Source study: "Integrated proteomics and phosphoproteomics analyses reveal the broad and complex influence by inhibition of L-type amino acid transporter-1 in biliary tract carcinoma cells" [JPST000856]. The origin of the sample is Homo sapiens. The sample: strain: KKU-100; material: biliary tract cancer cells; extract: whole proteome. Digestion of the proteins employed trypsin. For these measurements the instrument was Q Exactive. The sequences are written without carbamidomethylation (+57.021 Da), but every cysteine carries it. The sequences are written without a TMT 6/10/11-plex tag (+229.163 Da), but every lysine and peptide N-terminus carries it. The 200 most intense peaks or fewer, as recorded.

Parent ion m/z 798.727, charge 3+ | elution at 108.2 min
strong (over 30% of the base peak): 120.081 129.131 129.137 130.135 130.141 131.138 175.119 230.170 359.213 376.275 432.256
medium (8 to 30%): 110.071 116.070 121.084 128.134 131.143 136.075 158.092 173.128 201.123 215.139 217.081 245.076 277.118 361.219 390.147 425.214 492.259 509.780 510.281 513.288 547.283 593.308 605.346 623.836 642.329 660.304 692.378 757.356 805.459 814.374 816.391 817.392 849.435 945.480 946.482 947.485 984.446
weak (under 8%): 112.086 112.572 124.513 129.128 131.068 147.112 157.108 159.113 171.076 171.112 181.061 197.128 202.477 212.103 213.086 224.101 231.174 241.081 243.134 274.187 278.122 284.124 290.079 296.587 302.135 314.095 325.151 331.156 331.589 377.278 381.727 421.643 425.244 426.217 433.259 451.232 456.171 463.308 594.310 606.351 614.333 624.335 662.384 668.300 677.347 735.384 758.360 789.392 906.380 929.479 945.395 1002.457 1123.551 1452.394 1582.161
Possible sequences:
1. EPGEN[+0.9840]GTSLTDEELVTMSVR, very strong, 99%
Chemical formula: C96[13C]4H165N24[15N]O40S
Calculated monoisotopic mass: 2393.1471 Da
Bonds covered: 13 of 19
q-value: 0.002
Taxon: Homo sapiens
Measured neutral mass: 2393.159 Da
Order not fixed by the main ion series: P2-G3, T7-S8, L9-E13
Peak assignments: 112.09 (immonium R-NH3), 128.13 (reporter), 129.13 (reporter), 129.13 (reporter), 129.14 (reporter), 130.14 (reporter), 130.14 (reporter), 131.14 (reporter), 131.14 (reporter), 157.11 (y1-H2O), 158.09 (y1-NH3), 175.12 (y1), 230.17 (whole tag), 231.17 (whole tag isotope), 274.19 (y2), 284.12 (internal PGE), 359.21 (b1), 361.22 (y3), 456.17 (internal PGEN[+0.9840]G), 492.26 (y4), 513.29 (b3), 593.31 (y5), 594.31 (y5 isotope), 614.33 (a4), 642.33 (b4), 692.38 (y6), 757.36 (b5), 758.36 (b5 isotope), 805.46 (y7), 814.37 (b6), 984.45 (b8-H2O), 1002.46 (b8)